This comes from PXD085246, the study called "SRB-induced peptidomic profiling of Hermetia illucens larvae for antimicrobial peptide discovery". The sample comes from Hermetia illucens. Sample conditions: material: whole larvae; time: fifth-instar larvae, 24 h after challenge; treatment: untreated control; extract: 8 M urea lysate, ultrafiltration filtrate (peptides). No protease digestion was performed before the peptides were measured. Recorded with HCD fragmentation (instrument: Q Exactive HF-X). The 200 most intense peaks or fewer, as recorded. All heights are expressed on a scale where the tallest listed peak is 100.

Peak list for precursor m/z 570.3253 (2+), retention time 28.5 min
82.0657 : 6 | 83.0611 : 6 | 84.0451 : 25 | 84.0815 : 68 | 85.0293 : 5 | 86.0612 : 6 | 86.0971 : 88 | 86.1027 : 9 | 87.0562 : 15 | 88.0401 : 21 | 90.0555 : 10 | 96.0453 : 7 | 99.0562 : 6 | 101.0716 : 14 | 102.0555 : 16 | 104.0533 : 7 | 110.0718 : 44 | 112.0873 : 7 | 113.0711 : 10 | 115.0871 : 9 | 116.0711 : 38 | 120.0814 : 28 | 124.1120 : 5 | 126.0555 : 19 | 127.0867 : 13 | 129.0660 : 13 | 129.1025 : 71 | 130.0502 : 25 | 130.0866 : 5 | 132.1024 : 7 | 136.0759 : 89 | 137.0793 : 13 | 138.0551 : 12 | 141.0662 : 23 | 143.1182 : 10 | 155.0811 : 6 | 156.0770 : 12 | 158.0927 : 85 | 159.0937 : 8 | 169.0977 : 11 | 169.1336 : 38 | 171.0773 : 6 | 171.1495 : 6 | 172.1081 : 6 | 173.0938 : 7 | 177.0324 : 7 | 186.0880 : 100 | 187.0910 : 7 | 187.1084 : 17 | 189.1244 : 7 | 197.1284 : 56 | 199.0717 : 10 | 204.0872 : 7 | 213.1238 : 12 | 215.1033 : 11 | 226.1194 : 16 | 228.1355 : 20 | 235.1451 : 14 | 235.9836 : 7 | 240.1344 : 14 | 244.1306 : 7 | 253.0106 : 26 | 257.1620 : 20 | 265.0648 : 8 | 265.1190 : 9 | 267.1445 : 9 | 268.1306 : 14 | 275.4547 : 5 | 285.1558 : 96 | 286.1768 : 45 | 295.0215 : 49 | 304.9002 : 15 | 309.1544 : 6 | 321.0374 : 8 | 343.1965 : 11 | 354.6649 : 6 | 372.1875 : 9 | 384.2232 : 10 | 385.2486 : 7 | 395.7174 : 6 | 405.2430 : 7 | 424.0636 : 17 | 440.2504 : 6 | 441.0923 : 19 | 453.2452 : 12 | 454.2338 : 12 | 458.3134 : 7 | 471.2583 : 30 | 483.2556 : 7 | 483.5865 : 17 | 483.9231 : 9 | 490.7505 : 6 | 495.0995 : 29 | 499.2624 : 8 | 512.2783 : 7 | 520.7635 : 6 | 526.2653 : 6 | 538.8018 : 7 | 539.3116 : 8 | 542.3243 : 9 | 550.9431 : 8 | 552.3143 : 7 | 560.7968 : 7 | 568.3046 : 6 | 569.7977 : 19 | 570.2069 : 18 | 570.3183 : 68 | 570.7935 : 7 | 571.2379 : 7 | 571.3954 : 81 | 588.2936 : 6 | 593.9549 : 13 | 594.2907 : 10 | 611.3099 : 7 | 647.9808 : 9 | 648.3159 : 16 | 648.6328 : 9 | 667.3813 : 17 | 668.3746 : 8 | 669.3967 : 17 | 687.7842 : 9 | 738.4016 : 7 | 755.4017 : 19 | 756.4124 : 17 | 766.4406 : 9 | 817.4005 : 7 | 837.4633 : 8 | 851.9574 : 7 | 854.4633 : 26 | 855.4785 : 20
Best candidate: NAVVQKDVPVA
Estimated probability: 99%
Competing matches: none found
Modified residues: none; Elemental formula: C50H86N14O16; Share of listed intensity explained: 30%; Bond coverage: 8 of 10; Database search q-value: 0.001; Protein: Larval cuticle protein A2B (HERILL_LOCUS6310, A0A7R8YT67); Position in protein: 191-201; Taxon: Hermetia illucens; Residues the ladder does not order: N1-A2, K6-D7
Annotated peaks:
90.0555,y_1 +A
189.1244,y_2 +V
286.1768,y_3 +P
385.2486,y_4 +V
855.4785,y_8
186.0880,b_2 +NA
285.1558,b_3 +V
384.2232,b_4 +V
512.2783,b_5 +Q
755.4017,b_7 +KD
854.4633,b_8 +V
738.4016,y_7-H2O
267.1445,b_3-H2O
268.1306,b_3-NH3
837.4633,b_8-NH3
87.0562,a_1
158.0927,a_2
257.1620,a_3
343.1965,internal-KDV
372.1875,internal-QKD
440.2504,internal-KDVP
471.2583,internal-VQKD
84.0451,Imm-Q-NH3
84.0815,Imm-K-NH3
88.0401,Imm-D
101.0716,Imm-Q
187.0910,b_2 M+1